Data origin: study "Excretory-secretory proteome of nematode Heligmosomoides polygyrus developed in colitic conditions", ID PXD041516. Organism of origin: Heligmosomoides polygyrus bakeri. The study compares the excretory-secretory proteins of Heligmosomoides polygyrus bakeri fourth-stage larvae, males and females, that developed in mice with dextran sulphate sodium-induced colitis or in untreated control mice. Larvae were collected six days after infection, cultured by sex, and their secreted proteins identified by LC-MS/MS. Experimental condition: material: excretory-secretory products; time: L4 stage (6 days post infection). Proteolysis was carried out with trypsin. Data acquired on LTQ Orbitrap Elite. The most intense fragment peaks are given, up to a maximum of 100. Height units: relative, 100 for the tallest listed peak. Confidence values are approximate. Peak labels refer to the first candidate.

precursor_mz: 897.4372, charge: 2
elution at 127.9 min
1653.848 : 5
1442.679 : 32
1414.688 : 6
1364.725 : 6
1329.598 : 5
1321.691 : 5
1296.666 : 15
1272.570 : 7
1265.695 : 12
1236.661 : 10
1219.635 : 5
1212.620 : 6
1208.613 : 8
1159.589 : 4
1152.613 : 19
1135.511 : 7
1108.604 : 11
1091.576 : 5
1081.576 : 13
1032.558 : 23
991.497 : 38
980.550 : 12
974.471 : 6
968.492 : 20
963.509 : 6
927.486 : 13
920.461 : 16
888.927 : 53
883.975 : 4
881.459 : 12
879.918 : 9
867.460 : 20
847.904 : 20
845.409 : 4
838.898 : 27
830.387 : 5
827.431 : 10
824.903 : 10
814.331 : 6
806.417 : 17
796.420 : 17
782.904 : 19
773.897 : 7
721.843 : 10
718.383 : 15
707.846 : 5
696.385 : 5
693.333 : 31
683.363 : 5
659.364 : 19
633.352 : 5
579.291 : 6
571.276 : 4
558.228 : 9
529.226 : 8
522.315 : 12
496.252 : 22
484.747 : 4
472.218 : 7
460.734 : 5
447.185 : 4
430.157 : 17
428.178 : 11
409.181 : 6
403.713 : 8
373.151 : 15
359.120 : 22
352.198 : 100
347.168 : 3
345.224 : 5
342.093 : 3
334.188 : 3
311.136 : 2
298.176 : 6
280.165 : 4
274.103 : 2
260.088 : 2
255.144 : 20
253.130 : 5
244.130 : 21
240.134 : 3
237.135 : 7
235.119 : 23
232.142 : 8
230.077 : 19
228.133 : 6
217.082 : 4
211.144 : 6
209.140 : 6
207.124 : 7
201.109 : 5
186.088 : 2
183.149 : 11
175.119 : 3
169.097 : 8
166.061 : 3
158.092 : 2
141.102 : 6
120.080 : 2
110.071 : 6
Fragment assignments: 352.198: y3; 888.927: p-NH3 2+; 1442.679: b13; 838.898: b15 2+; 235.119: internal PH; 359.120: b3; 255.144: y2; 867.460: y8; 659.364: y6; 230.077: b2; 782.904: y14 2+; 796.420: y7; 430.157: b4; 718.383: y13 2+; 980.550: y9; 1108.604: y10; 183.149: internal LP-CO; 721.843: b13 2+; 1236.661: y11; 237.135: y2-H2O; 1272.570: b11; 773.897: y14-H2O 2+; 207.124: internal PH-CO; 1135.511: b10; 110.071: imm(H); 814.331: b7; 1414.688: a13; 1364.725: y12; 211.144: internal LP; 1329.598: b12; 1219.635: y11-NH3; 1091.576: y10-NH3; 830.387: b15-NH3 2+; 334.188: y3-H2O; 342.093: b3-NH3
Peptide candidates:
- NDEAQQQLAHHGLPHV [near certain]
Modifications: none; Intensity explained: 49%; Protein's organism: Heligmosomoides polygyrus; Cleavage: one end was not made by the enzyme; Order not fixed by the main ion series: N1-D2